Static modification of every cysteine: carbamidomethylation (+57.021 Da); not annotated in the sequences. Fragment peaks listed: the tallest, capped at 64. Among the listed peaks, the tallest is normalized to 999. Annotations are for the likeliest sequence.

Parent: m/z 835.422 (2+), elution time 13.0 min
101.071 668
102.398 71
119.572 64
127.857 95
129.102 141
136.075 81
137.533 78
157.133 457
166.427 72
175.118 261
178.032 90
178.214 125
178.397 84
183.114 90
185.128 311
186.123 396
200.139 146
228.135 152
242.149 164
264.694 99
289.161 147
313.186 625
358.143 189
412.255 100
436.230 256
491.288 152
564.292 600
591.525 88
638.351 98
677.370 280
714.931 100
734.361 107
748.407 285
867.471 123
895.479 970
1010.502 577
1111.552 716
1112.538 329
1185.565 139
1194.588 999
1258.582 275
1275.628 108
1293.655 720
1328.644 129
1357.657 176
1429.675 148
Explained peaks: 1194.588 is y(10)-CH4SO, 895.479 is y(7), 1293.655 is y(11)-CH4SO, 1111.552 is y(9), 101.071 is immonium Q, 313.186 is b(3), 564.292 is y(4), 1010.502 is y(8), 157.133 is a(2), 185.128 is b(2), 748.407 is y(6), 677.370 is y(5), 1258.582 is y(10), 175.118 is y(1), 436.230 is y(3), 1357.657 is y(11), 242.149 is internal LQ, 228.135 is internal QV, 289.161 is y(2), 200.139 is internal QV-CO, 734.361 is y(12)-H2O++, 412.255 is b(4)
Best hit: ALQVM(ox)TDFAIQFNR
Reliability: near certain
PTMs: oxidation on M5
Explained intensity: 74%
Cleavages seen: 12 of 13

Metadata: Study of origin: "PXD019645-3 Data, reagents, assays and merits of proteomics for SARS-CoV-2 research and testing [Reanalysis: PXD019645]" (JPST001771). The digest was prepared with trypsin. Acquisition was done on Orbitrap Fusion Lumos.